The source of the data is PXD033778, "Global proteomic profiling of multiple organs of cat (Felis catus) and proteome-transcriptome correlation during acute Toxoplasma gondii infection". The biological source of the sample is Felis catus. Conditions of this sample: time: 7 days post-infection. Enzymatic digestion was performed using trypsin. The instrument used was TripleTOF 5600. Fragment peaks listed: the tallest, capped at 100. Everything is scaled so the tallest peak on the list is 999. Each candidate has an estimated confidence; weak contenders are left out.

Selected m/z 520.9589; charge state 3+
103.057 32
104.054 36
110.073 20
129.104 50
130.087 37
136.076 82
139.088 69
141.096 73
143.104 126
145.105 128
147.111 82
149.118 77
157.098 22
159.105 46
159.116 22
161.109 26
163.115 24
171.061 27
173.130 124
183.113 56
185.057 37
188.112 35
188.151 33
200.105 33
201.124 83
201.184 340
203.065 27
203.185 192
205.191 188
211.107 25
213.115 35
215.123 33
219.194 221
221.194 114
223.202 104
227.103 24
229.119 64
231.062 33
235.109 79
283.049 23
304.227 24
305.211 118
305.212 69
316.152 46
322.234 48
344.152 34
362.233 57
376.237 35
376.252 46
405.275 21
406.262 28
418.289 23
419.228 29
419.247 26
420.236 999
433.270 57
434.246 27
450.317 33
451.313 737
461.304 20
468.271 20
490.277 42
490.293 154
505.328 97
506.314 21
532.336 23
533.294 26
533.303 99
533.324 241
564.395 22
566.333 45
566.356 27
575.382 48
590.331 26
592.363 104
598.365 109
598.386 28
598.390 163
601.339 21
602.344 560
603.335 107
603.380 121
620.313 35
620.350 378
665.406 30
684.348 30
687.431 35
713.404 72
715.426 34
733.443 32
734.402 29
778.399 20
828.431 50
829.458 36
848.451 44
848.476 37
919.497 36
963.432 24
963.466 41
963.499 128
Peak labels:
451.313 → y1 +K[+304.2054]
598.386 → y2 +F
713.404 → y3 +D
828.431 → y4 +D
420.236 → b1 +[+304.2054]-D
533.324 → b2 +L
620.350 → b3 +S
733.443 → b4 +L
848.476 → b5 +D
963.499 → b6 +D
602.344 → b3-H2O
715.426 → b4-H2O
505.328 → a2
592.363 → a3
173.130 → LS-CO internal
183.113 → LS-H2O internal
201.124 → LS internal
203.065 → DD-CO internal
229.119 → LD internal
231.062 → DD internal
305.211 → cleaved tag
Hits:
1. [+304.2054]-DLSLDDFK[+304.2054]	very strong, 99%
Mods: an iTRAQ 8-plex tag on the N-terminus and an iTRAQ 8-plex tag on K8; Formula: C56[13C]14H113N15[15N]2O22; Theoretical neutral mass: 1559.8656 Da; Cleavages seen: 7 of 7; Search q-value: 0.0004; Observed mass: 1559.855 Da; Stretches of unproven order: none